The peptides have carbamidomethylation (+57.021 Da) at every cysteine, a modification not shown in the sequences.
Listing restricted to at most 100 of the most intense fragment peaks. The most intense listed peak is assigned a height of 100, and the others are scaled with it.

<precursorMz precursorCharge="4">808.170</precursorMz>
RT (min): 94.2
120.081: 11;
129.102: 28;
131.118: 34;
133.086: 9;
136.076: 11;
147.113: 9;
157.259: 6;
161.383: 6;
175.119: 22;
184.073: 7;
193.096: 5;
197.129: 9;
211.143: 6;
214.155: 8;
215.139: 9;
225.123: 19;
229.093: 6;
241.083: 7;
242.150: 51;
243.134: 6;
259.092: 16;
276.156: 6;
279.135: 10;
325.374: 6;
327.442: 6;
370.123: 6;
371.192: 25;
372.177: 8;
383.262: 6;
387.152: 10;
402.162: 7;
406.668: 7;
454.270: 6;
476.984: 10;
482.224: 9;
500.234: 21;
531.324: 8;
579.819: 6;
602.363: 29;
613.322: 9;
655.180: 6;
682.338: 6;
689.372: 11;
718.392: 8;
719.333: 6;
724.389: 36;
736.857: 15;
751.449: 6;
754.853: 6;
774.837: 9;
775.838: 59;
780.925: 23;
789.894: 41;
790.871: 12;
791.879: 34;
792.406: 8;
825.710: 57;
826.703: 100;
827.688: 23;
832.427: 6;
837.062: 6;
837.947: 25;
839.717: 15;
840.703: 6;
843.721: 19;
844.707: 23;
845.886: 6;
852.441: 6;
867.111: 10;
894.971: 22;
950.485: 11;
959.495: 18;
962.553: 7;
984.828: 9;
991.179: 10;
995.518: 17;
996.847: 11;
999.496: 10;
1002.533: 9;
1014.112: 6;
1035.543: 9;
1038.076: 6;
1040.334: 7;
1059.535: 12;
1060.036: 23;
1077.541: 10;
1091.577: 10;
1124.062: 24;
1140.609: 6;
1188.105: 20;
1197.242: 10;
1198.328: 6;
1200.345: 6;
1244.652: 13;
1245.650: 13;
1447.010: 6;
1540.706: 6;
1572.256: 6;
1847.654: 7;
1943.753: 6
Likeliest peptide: LQEEIQLKEEAENNLAAFRADVDAATLAR selected as M+1, 90%
Calculated monoisotopic mass: 3227.6422 Da | Backbone bonds with an ion: 18 of 28 | Organism: Homo sapiens
Assigned peaks: {"120.081": "imm F", "175.119": "y(1)", "214.155": "a(2)", "225.123": "b(2)-NH3", "242.150": "b(2)", "371.192": "b(3)", "372.177": "EEI internal", "387.152": "QEE internal", "482.224": "b(4)-H2O", "500.234": "b(4)", "531.324": "y(5)", "579.819": "y(11)^2", "602.363": "y(6)", "613.322": "b(5)", "724.389": "y(14)^2", "780.925": "y(15)^2", "792.406": "y(22)^3", "837.947": "y(16)^2", "894.971": "y(17)^2", "950.485": "y(18)-H2O^2", "959.495": "y(18)^2", "1002.533": "y(10)", "1059.535": "y(20)^2", "1060.036": "y(20)^2 13C", "1124.062": "y(21)^2", "1140.609": "y(11)-H2O", "1188.105": "y(22)^2", "1244.652": "y(23)^2"}

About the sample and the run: Sample species: Homo sapiens. Experimental condition: clinical group: histologically normal; time: fetal; material: heart; extract: basic reversed-phase peptide fractionation; method: basic reversed-phase fractionation, LTQ Orbitrap Elite; fraction: 02. enzyme=trypsin. The technique used to fragment the peptides was HCD.